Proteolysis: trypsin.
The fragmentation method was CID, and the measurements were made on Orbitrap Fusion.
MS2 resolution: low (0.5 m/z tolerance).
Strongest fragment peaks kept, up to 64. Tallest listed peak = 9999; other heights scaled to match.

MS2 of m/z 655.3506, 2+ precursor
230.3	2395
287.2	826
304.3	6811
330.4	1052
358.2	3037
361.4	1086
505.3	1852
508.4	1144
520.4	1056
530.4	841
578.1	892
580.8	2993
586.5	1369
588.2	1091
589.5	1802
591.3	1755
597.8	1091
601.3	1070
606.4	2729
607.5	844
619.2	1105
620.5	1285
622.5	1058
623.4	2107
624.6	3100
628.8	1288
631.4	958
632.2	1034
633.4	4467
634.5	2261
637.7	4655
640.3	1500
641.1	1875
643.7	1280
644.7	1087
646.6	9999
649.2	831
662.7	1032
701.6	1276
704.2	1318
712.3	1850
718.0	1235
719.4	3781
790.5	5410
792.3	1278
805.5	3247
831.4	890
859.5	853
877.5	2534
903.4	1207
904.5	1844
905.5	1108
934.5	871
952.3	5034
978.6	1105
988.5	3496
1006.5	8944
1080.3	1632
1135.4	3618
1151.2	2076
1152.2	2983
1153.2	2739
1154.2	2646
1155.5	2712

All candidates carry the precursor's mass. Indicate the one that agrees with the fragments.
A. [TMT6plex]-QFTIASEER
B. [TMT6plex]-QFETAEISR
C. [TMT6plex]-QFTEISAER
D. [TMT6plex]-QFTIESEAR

Option: A; peptide: [TMT6plex]-QFTIASEER. For the b and y ions, the match counts are 14 for A, 6 for B, 9 for C and 9 for D.

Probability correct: 99%
Matched peaks:
* 287.2 = y2-NH3 or y5-H2O^2
* 304.3 = y2
* 330.4 = a1
* 358.2 = b1
* 505.3 = b2
* 520.4 = y4
* 591.3 = y5
* 606.4 = b3
* 607.5 = b3 iso1
* 646.6 = precursor-H2O^2
* 701.6 = b4-H2O
* 704.2 = y6
* 719.4 = b4
* 790.5 = b5
* 805.5 = y7
* 859.5 = b6-H2O
* 877.5 = b6
* 934.5 = y8-H2O
* 952.3 = y8
* 988.5 = b7-H2O
* 1006.5 = b7
* 1135.4 = b8